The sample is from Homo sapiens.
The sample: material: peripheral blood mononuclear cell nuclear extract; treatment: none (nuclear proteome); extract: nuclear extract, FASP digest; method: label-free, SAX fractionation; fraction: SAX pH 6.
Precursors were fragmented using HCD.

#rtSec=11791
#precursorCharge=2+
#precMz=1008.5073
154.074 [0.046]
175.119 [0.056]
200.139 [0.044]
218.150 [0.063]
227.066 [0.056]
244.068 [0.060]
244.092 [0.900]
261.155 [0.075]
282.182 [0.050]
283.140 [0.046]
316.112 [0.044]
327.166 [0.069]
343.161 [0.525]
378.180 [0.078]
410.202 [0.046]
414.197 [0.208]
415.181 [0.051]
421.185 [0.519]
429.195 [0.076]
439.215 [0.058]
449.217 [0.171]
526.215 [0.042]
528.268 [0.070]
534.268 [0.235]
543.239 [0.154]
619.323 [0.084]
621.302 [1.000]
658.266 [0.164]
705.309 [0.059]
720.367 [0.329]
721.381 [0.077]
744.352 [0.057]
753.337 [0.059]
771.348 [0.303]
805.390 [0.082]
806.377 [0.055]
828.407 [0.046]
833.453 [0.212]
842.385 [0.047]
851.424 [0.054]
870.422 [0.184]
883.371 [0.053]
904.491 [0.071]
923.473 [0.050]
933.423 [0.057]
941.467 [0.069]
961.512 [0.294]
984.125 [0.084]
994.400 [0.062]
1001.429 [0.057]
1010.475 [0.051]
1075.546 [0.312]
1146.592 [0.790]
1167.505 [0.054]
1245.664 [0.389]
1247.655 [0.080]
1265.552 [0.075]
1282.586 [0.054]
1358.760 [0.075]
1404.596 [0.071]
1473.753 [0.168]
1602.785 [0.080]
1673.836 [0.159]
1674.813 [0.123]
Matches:
1. DQVAEDLVANGALVSIC(cam)NK (prob. 99%)
Precursor error: +0.3 ppm | Intensity explained: 75% | From protein: Scaffold protein ILK (ILK, Q13418) | Location: 113-131 | Organism: Homo sapiens | Residues the ladder does not order: D1-Q2, N18-K19
Peaks accounted for: 227.066 = b(2)-NH3; 244.092 = b(2); 261.155 = y(2); 316.112 = int AED; 343.161 = b(3); 414.197 = b(4); 415.181 = int VAED; 421.185 = y(3); 429.195 = int AEDL; 526.215 = b(5)-NH3; 534.268 = y(4); 543.239 = b(5); 621.302 = y(5); 658.266 = b(6); 720.367 = y(6); 753.337 = b(7)-H2O; 771.348 = b(7); 833.453 = y(7); 870.422 = b(8); 904.491 = y(8); 941.467 = b(9); 961.512 = y(9); 1075.546 = y(10); 1146.592 = y(11); 1245.664 = y(12); 1473.753 = y(14); 1673.836 = y(16)